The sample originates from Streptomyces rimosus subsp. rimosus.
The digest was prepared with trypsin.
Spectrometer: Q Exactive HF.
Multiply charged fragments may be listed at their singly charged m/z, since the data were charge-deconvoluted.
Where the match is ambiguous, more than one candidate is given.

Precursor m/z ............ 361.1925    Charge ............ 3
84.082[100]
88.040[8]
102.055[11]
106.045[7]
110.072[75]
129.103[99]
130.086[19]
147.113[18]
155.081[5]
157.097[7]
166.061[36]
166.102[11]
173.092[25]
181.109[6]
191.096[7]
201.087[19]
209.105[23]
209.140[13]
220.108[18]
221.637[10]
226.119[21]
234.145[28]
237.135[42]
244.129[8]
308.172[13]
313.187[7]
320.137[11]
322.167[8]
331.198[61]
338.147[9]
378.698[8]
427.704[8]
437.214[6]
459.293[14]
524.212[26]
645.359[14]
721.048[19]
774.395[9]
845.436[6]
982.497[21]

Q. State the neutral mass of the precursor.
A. 1080.556 Da, obtained as 3 × (m/z − 1.00728).

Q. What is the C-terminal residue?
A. The residue is lysine (K).

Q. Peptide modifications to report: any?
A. No reportable modification.

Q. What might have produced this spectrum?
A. VHAEADKPSK
Confidence: 99%

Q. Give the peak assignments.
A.
84.082	imm K-NH3
88.040	imm D
102.055	imm E
110.072	imm H
129.103	y1-H2O
130.086	y1-NH3
147.113	y1
157.097	y3-H2O++
166.102	y3++
173.092	internal AE-CO
181.109	internal HA-CO
201.087	internal AE
209.105	internal HA
209.140	a2
221.637	y4-NH3++
234.145	y2
237.135	b2
244.129	internal DK
308.172	b3
313.187	y3-H2O
320.137	internal HAE-H2O
331.198	y3
338.147	internal HAE
378.698	y7-H2O++
437.214	b4
459.293	y4
645.359	y6
774.395	y7
845.436	y8
982.497	y9

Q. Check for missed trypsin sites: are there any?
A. Missed sites: 0.

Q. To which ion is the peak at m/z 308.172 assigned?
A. Peak m/z 308.172 -> b3: the first 3 residues (VHA), charge 1+.

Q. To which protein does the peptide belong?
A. Neutral metalloproteinase (prtS, A0ABY3Z6J2), residues 77 to 86.

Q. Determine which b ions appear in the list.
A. b2, b3 and b4.